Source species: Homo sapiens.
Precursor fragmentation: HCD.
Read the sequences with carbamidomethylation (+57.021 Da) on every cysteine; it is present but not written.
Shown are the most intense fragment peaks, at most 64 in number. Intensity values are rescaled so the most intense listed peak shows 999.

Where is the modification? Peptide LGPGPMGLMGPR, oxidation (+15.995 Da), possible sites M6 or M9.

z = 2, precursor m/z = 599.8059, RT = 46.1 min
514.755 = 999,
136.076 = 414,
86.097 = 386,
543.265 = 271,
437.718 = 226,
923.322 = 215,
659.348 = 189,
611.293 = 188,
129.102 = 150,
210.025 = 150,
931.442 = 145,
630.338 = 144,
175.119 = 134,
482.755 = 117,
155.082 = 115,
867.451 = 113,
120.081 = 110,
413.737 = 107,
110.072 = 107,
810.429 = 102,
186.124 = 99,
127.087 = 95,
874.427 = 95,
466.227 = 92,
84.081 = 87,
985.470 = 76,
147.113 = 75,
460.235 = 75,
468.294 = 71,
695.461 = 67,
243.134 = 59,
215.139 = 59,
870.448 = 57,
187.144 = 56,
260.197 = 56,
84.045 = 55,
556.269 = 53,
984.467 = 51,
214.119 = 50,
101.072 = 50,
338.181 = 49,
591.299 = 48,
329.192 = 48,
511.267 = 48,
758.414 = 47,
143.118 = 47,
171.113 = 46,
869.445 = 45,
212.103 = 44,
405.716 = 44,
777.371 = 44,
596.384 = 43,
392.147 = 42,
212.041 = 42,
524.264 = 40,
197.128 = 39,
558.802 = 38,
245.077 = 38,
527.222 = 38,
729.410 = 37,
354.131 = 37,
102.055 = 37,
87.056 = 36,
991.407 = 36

M6 is the site: LGPGPM(ox)GLMGPR. Supporting ion data: y4 at 460.235 and y6 at 630.338. Fit: M6, not M9.

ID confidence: high, 99%
Peak identities: immonium L/I 86.097; int(GP-CO) 127.087; a2 143.118; int(GP) 155.082; b2 171.113; y1 175.119; int(GPG) 212.103; y3 329.192; y8-CH4SO(2+) 405.716; y8(2+) 437.718; y4 460.235; y9(2+) 466.227; y10-CH4SO(2+) 482.755; y11-CH4SO(2+) 511.267; y10(2+) 514.755; y11(2+) 543.265; precursor-NH3(2+) 591.299; y6 630.338; y7 777.371; y8-CH4SO 810.429; y9-CH4SO 867.451; y8 874.427; y9 931.442